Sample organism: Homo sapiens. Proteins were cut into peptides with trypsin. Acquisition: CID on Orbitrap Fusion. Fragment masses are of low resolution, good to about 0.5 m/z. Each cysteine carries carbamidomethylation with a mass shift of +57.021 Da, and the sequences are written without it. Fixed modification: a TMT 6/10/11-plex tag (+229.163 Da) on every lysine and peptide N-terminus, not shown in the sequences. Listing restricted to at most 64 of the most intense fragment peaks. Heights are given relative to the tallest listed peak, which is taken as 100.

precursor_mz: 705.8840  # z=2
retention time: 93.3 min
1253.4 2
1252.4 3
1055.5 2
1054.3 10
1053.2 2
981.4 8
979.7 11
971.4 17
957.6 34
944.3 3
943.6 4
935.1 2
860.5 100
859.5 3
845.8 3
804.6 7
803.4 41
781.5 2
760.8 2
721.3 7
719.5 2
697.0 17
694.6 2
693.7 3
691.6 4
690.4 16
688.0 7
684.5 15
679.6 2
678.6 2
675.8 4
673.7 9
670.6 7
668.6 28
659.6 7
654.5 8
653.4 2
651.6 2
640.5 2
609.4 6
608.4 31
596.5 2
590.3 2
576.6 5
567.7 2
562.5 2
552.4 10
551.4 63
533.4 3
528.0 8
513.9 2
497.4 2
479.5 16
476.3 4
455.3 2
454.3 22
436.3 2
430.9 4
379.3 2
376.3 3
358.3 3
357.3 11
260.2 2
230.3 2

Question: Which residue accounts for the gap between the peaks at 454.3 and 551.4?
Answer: The observed gap, 97.1, agrees with the residue mass of proline (P), 97.1.

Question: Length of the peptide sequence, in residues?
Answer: Its length is 13 residues.

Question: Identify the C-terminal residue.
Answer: Glycine (G).

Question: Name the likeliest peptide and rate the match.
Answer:
  QAGGFLGPPPPSG [0.99]

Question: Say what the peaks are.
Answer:
260.2 y3+ +PSG
357.3 y4+ +P
454.3 y5+ +P
551.4 y6+ +P
608.4 y7+ +G
721.3 y8+ +L
690.4 b5+
803.4 b6+ +L
860.5 b7+ +G
957.6 b8+ +P
436.3 y5-H2O+
533.4 y6-H2O+
590.3 y7-H2O+
697.0 p-H2O++
455.3 y5+ 13C
552.4 y6+ 13C
609.4 y7+ 13C

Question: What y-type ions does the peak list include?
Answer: y3, y4, y5, y6, y7 and y8.

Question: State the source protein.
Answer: Calcium load-activated calcium channel (TMCO1, Q9UM00), residues 224 to 236.

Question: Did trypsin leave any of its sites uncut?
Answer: The peptide contains none.

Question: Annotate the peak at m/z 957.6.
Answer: The ion b8+ accounts for m/z 957.6: the first 8 residues (QAGGFLGP), charge 1+.